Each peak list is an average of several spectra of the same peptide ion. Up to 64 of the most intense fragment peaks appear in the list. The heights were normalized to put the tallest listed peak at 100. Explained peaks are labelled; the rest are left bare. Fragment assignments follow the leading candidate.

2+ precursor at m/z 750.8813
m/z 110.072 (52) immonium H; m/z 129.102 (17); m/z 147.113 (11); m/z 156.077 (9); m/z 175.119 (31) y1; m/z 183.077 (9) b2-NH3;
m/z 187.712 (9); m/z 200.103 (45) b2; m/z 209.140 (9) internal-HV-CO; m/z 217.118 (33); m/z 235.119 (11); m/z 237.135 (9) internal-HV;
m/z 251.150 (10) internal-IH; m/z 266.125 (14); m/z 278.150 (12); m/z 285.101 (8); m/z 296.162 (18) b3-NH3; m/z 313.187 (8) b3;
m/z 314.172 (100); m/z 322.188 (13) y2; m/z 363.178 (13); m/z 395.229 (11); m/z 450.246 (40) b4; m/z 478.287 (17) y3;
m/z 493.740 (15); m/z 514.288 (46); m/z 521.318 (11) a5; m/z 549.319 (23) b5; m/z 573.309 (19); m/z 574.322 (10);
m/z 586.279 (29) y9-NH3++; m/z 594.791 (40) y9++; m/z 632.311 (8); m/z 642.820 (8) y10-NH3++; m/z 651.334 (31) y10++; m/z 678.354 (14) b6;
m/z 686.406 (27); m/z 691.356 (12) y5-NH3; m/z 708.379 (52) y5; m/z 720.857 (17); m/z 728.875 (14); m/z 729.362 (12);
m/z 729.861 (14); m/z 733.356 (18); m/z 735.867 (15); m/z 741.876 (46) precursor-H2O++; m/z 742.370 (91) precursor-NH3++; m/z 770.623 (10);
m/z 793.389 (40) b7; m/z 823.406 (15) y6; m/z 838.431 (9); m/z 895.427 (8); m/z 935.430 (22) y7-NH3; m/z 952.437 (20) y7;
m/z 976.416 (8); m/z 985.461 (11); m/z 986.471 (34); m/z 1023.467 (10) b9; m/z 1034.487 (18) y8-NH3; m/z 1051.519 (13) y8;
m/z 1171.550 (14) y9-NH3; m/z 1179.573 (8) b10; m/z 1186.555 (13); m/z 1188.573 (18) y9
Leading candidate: AQIHVEDTERFR
Certainty: 99%
Mods: none
Cleavages seen: 9 of 11
Order not shown by the fragments: A1-Q2, T8-E9

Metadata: The analysed material came from Escherichia coli. Fragmentation technique: HCD.